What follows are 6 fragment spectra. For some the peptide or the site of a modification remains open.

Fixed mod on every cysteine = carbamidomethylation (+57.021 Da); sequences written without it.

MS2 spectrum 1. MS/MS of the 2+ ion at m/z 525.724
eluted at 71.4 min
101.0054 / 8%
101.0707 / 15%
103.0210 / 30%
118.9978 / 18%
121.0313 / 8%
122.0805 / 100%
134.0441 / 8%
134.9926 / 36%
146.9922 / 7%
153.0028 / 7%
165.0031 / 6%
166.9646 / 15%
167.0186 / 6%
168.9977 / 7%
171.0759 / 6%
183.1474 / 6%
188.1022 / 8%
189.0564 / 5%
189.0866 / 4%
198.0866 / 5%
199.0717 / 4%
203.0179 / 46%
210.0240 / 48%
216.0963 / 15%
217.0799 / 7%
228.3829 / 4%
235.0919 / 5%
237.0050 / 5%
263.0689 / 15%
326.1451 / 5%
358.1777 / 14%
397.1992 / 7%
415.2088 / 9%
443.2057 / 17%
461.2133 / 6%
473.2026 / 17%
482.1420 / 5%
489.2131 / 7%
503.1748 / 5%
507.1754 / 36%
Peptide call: unassigned

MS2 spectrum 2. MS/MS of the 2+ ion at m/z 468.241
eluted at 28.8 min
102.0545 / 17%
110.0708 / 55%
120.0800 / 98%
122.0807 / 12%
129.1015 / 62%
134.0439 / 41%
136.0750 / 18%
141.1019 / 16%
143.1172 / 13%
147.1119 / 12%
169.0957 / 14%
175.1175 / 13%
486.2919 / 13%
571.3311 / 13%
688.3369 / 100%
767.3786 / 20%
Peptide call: no confident match

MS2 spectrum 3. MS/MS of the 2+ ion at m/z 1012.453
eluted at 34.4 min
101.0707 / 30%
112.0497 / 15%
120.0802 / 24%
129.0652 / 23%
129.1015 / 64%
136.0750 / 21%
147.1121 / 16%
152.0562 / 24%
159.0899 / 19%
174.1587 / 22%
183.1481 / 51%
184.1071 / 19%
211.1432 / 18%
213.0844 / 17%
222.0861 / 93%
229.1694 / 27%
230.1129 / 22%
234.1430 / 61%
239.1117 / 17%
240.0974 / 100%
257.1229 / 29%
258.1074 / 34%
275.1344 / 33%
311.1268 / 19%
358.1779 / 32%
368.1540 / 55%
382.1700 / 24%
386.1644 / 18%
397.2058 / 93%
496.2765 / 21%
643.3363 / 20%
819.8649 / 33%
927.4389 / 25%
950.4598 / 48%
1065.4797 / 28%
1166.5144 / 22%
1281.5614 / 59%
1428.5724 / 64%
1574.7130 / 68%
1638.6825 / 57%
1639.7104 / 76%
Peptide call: not identified

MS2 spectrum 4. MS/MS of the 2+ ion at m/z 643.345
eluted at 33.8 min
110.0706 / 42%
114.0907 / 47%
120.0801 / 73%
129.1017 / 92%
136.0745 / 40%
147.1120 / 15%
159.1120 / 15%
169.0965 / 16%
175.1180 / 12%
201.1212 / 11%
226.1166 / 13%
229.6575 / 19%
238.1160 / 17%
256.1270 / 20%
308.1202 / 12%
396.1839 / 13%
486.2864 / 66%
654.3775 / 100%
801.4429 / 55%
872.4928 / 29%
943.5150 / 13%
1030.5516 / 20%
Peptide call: none found

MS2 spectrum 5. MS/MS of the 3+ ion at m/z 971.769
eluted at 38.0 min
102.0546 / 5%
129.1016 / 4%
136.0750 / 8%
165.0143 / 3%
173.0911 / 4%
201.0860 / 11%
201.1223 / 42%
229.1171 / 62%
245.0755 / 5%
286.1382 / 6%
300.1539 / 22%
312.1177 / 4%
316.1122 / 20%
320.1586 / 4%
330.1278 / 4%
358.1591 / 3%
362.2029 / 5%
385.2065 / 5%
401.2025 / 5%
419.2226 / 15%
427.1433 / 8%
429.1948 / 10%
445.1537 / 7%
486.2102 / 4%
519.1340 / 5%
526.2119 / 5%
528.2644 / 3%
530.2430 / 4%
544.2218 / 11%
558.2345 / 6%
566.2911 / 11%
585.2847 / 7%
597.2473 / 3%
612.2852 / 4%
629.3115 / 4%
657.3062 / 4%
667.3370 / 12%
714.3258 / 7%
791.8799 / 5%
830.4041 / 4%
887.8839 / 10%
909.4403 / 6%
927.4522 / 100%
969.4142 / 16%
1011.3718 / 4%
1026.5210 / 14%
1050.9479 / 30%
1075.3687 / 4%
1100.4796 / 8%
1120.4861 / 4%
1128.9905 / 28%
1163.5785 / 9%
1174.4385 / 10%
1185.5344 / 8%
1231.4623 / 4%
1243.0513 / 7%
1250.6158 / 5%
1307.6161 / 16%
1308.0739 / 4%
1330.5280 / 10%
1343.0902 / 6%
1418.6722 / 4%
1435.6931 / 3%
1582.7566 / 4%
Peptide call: no confident match

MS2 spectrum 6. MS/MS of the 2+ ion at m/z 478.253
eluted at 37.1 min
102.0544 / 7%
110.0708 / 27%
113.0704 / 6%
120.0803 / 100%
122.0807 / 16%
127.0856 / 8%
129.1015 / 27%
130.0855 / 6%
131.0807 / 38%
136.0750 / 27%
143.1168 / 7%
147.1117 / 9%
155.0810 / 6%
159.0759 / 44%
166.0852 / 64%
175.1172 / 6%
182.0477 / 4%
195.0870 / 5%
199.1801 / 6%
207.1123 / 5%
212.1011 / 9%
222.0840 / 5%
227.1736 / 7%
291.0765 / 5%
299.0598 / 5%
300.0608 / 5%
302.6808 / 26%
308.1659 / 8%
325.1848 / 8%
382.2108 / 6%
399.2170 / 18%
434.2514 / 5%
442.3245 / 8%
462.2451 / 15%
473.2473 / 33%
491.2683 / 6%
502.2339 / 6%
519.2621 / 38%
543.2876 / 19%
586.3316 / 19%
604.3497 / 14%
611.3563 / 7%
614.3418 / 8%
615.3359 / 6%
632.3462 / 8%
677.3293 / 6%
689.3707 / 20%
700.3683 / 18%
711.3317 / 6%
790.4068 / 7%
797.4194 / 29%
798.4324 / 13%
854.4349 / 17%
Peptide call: unassigned

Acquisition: In terms of species, the sample is from Vibrio cholerae O1 biovar El Tor str. N16961. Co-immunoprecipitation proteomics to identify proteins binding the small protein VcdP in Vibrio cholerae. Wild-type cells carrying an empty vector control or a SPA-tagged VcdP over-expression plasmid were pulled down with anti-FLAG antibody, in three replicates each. Anti-FLAG co-immunoprecipitation from mid-log LB cultures; SP3 cleanup, reduction, alkylation, trypsin digestion; nanoLC on Acclaim PepMap C18 (50 cm) coupled to Q Exactive Plus; Proteome Discoverer SequestHT search. Sample conditions: material: cell lysate immunoprecipitate; genotype: wild type with empty vector control; treatment: anti-FLAG pull-down; medium: LB; time: mid-log phase. Digestion was done with trypsin. The fragmentation method was HCD, and the measurements were made on Q Exactive Plus.